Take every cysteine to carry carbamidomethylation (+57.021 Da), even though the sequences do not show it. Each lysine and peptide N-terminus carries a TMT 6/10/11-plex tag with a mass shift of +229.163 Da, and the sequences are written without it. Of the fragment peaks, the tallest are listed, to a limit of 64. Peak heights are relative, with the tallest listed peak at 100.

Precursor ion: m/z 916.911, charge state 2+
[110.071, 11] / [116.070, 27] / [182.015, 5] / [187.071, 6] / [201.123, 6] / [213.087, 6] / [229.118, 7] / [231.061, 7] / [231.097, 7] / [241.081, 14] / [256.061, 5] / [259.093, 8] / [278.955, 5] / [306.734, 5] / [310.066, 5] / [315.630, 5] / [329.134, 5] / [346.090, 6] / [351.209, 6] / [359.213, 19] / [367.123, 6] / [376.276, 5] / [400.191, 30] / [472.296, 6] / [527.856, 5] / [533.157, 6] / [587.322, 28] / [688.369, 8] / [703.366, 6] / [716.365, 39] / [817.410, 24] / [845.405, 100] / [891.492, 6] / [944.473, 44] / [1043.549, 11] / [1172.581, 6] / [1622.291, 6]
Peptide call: ELDEEVVEEADDDP (0.99)
Mods: only the fixed ones
Molecular formula: C73[13C]4H118N15[15N]O35
Calculated mass: 1831.8050 Da
Matched intensity: 74%
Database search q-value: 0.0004
From protein: Intraflagellar transport protein 140 homolog (IFT140, Q96RY7)
Residues: 1449-1462
Organism: Homo sapiens
Order not shown by the fragments: E9-D12
Peak annotations:
116.070 y1
187.071 internal AD
201.123 internal LD-CO
213.087 y2-H2O
229.118 internal LD
231.061 internal DD
231.097 y2
241.081 internal EE-H2O
259.093 internal EE
359.213 b1
472.296 b2
587.322 b3
688.369 a4
716.365 b4
817.410 a5
845.405 b5
944.473 b6
1043.549 b7
1172.581 b8

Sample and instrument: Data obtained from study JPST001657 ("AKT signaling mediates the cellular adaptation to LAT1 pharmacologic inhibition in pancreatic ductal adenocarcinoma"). Material from Homo sapiens was analysed. Sample details: strain: MIA PaCa-2; material: cells. Digest: trypsin. Acquisition instrument: Q Exactive.